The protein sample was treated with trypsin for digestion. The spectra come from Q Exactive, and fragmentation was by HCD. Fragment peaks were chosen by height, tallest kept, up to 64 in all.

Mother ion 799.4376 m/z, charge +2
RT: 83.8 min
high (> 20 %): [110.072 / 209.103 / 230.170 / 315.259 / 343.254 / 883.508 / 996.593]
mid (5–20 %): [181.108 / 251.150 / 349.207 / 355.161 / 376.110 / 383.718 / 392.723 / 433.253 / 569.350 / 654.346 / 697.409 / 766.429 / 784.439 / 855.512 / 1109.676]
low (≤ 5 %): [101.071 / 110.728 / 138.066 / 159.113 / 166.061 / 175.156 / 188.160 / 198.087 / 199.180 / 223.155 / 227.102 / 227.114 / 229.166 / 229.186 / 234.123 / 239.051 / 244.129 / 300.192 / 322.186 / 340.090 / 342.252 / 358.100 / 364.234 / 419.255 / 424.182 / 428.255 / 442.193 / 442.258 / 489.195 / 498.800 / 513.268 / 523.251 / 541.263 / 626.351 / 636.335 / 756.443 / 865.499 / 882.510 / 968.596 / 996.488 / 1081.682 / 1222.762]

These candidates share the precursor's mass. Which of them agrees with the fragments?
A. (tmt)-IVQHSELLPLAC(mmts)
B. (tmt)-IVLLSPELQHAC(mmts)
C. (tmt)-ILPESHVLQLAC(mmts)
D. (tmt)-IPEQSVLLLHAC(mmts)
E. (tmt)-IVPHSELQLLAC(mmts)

Candidate D. Matched b and y ions stand at 2 for A, 4 for B, 3 for C, 11 for D and 2 for E.

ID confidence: secure, 99%
Peak assignments:
| m/z | ion |
|---|---|
| 110.072 | H immonium |
| 230.170 | tag ion |
| 343.254 | b1 |
| 209.103 | int HA |
| 883.508 | b6 |
| 996.593 | b7 |
| 315.259 | a1 |
| 784.439 | b5 |
| 376.110 | y3 |
| 1109.676 | b8 |
| 766.429 | b5-H2O |
| 251.150 | int LH |
| 181.108 | int HA-CO |
| 355.161 | int PEQ |
| 569.350 | b3 |
| 654.346 | int PEQSVL |
| 855.512 | a6 |
| 697.409 | b4 |
| 1222.762 | b9 |
| 442.193 | int PEQS |
| 227.102 | int PE |
| 541.263 | int PEQSV |
| 322.186 | int LHA |
| 223.155 | int LH-CO |
| 364.234 | int LLH |
| 865.499 | b6-H2O |
| 489.195 | y4 |
| 968.596 | a7 |
| 1081.682 | a8 |
| 756.443 | a5 |
| 358.100 | y3-H2O |
| 101.071 | Q immonium |
| 300.192 | int SVL |
| 239.051 | y2 |